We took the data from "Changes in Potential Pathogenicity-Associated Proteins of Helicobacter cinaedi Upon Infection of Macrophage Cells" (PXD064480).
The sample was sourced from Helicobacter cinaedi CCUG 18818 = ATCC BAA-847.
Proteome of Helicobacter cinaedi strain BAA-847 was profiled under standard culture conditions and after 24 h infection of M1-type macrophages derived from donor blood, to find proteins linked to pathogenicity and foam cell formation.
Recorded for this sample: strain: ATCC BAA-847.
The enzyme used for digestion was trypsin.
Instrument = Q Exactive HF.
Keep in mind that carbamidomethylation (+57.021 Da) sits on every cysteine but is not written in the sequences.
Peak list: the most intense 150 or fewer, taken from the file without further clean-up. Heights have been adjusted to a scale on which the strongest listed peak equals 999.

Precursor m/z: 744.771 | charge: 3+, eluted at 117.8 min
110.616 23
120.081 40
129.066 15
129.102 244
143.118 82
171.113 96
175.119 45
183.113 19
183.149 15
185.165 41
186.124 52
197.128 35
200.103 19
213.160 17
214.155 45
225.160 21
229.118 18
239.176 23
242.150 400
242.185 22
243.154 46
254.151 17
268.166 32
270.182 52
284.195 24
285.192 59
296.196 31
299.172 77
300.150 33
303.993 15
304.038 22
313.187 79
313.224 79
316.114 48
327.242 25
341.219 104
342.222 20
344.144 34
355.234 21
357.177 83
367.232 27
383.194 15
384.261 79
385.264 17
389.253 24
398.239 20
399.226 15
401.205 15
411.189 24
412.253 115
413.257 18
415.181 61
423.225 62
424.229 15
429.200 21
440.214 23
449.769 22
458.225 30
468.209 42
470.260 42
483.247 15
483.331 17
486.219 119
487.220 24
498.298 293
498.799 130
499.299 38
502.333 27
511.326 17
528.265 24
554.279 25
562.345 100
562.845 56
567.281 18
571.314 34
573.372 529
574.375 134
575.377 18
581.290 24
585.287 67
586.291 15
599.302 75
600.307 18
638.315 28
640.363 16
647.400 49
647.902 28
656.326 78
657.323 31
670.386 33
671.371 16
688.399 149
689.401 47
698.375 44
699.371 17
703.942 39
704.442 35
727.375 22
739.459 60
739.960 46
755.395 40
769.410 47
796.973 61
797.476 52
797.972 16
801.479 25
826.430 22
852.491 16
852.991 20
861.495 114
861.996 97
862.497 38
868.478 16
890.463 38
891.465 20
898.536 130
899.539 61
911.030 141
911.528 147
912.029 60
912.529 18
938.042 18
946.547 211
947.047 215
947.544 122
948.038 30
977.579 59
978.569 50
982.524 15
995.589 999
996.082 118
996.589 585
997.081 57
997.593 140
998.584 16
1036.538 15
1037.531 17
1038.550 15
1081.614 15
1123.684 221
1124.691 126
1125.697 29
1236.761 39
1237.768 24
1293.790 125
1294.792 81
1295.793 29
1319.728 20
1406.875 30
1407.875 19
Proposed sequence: AGIVAVEDALGIKPPLN(+0.98)AILTR - secure, 99%
PTMs: deamidation on N17 | Explained intensity: 78% | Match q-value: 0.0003 | Protein's organism: Helicobacter cinaedi | Order taken from the database: A1-G2, L20-T21
Fragment annotation: y1 at 175.119 | y3 at 389.253 | y4 at 502.333 | y5 at 573.372 | y6 at 688.399 | y7 at 801.479 | y8 at 898.536 | y8 2+ at 449.769 | y9 at 995.589 | y9 2+ at 498.298 | y10 at 1123.684 | y10 2+ at 562.345 | y11 at 1236.761 | y12 at 1293.790 | y12 2+ at 647.400 | y13 at 1406.875 | y13 2+ at 703.942 | y14 2+ at 739.459 | y15 2+ at 796.973 | y16 2+ at 861.495 | y17 2+ at 911.030 | y18 2+ at 946.547 | b2 at 129.066 | b3 at 242.150 | b4 at 341.219 | b5 at 412.253 | b6 at 511.326 | b7 at 640.363 | b8 at 755.395 | b9 at 826.430 | y3-H2O 2+ at 186.124 | y6-H2O at 670.386 | y6-NH3 at 671.371 | y9-H2O at 977.579 | y9-NH3 at 978.569 | y16-H2O 2+ at 852.491 | a3 at 214.155 | a4 at 313.224 | a5 at 384.261 | a6 at 483.331 | internal GI-CO at 143.118 | internal GI at 171.113 | internal IV-CO at 185.165 | internal IV at 213.160 | internal VE at 229.118 | internal IK at 242.185 | internal GIV at 270.182 | internal IVA at 284.195 | internal EDA at 316.114 | internal VED at 344.144 | internal ALGI at 355.234 | internal DALG at 357.177 | internal VAVE at 399.226 | internal AVED at 415.181 | internal PPLN(+0.98) at 423.225 | internal EDAL at 429.200 | b3 isotope at 243.154 | b4 isotope at 342.222 | a5 isotope at 385.264 | b5 isotope at 413.257 | internal PPLN(+0.98) isotope at 424.229 | y9 2+ isotope at 498.799 | y9 2+ 2nd isotope at 499.299 | y10 2+ isotope at 562.845 | y5 isotope at 574.375 | y5 2nd isotope at 575.377 | y12 2+ isotope at 647.902 | y6 isotope at 689.401 | y13 2+ isotope at 704.442 | y14 2+ isotope at 739.960 | y15 2+ isotope at 797.476 | y15 2+ 2nd isotope at 797.972 | y16-H2O 2+ isotope at 852.991 | y16 2+ isotope at 861.996 | y16 2+ 2nd isotope at 862.497 | y8 isotope at 899.539 | y17 2+ isotope at 911.528 | y17 2+ 2nd isotope at 912.029 | y17 2+ 3rd isotope at 912.529 | y18 2+ isotope at 947.047 | y18 2+ 2nd isotope at 947.544 | y18 2+ 3rd isotope at 948.038 | y9 isotope at 996.589 | y9 2nd isotope at 997.593 | y10 isotope at 1124.691 | y10 2nd isotope at 1125.697 | y11 isotope at 1237.768 | y12 isotope at 1294.792 | y12 2nd isotope at 1295.793 | y13 isotope at 1407.875